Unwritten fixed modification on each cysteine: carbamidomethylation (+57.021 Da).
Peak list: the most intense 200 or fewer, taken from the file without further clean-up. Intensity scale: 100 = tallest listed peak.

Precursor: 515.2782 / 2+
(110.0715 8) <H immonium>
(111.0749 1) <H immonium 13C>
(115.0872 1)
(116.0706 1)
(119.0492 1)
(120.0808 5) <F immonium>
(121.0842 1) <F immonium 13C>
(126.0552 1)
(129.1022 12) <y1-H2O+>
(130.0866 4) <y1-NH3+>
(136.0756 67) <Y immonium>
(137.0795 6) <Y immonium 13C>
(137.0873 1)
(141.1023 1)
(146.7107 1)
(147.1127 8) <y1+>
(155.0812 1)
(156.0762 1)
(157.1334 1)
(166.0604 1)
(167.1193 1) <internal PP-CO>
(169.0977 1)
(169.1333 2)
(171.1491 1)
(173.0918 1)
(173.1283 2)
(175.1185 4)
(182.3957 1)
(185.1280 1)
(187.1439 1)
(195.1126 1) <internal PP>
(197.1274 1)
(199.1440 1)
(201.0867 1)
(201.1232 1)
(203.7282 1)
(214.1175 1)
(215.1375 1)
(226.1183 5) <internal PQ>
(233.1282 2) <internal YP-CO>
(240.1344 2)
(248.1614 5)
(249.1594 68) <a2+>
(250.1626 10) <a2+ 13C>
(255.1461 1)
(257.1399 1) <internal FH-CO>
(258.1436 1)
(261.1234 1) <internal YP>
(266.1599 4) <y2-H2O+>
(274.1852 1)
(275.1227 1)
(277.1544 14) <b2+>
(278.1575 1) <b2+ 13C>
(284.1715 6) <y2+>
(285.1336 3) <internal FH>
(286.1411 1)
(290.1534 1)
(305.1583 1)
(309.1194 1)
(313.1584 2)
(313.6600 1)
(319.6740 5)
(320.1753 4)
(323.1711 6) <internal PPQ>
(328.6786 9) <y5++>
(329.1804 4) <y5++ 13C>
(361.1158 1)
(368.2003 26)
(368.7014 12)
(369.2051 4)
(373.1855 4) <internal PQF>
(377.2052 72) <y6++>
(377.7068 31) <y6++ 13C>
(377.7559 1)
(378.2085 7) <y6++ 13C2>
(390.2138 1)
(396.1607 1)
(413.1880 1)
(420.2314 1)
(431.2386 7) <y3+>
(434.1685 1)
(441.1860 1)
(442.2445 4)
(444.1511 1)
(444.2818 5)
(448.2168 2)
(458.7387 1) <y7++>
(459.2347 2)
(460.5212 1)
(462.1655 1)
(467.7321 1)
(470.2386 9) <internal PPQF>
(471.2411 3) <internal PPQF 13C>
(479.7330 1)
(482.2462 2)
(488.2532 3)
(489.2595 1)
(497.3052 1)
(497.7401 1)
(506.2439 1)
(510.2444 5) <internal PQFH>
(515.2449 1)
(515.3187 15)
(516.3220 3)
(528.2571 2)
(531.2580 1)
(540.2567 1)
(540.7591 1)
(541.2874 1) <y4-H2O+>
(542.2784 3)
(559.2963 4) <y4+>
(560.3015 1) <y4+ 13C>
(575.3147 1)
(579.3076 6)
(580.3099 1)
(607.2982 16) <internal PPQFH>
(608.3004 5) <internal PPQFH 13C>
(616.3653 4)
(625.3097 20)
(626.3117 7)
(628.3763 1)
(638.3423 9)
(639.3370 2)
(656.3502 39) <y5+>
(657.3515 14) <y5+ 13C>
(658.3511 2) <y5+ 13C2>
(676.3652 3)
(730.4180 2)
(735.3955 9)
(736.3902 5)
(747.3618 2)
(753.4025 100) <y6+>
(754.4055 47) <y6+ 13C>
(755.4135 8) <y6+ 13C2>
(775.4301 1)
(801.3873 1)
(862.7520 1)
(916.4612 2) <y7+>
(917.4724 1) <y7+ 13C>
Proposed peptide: IYPPQFHK (prob. 99%)
Molecular formula: C51H72N12O11
Precursor error: -2.4 ppm
Intensity explained: 73%
Backbone bonds with an ion: 7 of 7
Measured neutral mass: 1028.542 Da

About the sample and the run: In terms of species, the sample is from Homo sapiens. Proteins were cut into peptides with trypsin. Fragmentation = HCD.